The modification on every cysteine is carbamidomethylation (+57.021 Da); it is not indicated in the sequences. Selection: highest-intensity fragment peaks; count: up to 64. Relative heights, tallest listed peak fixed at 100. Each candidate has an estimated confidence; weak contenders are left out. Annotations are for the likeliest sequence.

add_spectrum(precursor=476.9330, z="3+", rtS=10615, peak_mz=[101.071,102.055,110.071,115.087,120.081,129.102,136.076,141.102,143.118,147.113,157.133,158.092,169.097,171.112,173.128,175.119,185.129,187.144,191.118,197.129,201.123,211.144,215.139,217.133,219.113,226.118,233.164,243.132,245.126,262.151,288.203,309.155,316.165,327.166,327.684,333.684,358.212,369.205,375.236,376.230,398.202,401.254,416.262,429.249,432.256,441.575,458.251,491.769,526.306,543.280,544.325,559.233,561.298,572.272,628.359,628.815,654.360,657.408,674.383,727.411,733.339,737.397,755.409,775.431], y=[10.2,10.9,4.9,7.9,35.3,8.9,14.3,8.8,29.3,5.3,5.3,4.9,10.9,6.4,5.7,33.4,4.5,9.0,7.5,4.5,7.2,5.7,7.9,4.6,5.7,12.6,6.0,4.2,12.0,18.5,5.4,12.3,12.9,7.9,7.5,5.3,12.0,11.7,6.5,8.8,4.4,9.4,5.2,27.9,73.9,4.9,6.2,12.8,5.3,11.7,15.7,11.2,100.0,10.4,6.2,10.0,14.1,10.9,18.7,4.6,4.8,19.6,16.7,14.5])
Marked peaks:
175.119,y(1) +R
262.151,y(2) +S
375.236,y(3) +L
432.256,y(4) +G
561.298,y(5) +E
674.383,y(6) +L
775.431,y(7) +T
169.097,b(2) +AP
316.165,b(3) +F
429.249,b(4) +L
526.306,b(5) +P
654.360,b(6) +Q
755.409,b(7) +T
158.092,y(1)-NH3
245.126,y(2)-NH3
358.212,y(3)-NH3
491.769,y(9)-H2O^2
737.397,b(7)-H2O
141.102,a(2)
401.254,a(4)
727.411,a(7)
143.118,internal GL-CO
171.112,internal GL
173.128,internal LS-CO
187.144,internal TL-CO
197.129,internal TL-H2O
201.123,internal LS
211.144,internal LP
215.139,internal TL
226.118,internal PQ
243.132,internal LE
309.155,internal PQT-H2O
327.166,internal PQT
101.071,immonium Q
102.055,immonium E
120.081,immonium F
Candidate sequences:
  APFLPQTLEGLSR	confident, 98%
Calculated monoisotopic mass: 1427.7773 Da | Mass error: -0.1 ppm | Share of listed intensity explained: 74% | Bond coverage: 11 of 12 | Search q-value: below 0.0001 | Precursor neutral mass: 1427.777 Da | Residues whose order the peaks leave open: A1-P2

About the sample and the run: Sample details: organism: Synechococcus; treatment: cyanophage infection. Enzyme: trypsin. Recorded with HCD fragmentation (instrument: Q Exactive).